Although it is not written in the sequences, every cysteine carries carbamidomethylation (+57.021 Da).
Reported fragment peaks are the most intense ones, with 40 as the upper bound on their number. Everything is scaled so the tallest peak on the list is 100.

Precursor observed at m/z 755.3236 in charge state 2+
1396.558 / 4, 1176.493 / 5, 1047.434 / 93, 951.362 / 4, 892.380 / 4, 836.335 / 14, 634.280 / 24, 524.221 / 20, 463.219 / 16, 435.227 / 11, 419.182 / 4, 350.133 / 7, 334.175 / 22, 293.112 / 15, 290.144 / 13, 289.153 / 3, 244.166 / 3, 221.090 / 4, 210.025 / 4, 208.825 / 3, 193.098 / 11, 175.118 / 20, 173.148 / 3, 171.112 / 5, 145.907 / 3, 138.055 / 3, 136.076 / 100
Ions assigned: 136.08: immonium Y, 1047.43: y9, 634.28: y5, 334.18: b3, 524.22: y9 2+, 175.12: y1, 463.22: b4, 293.11: internal YE, 836.34: y7, 290.14: y2, 193.10: internal GY-CO, 350.13: internal GYE, 171.11: b2, 1176.49: y10, 419.18: y3, 221.09: internal GY, 1396.56: y12
Match: IGYEPNSDSQEDR
Match confidence: secure
Not ruled out: none found
Precursor mass error: -3.5 ppm | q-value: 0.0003 | Protein's organism: Dictyostelium discoideum | Measured neutral mass: 1508.633 Da | Residues the ladder does not order: P5-N6, S7-D8, S9-Q10

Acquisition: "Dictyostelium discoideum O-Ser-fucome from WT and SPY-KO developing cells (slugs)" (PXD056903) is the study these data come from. The sample under study is from Dictyostelium discoideum. Enzyme used for proteolysis: trypsin. Fragmentation was carried out by HCD, with Q Exactive Plus as the instrument.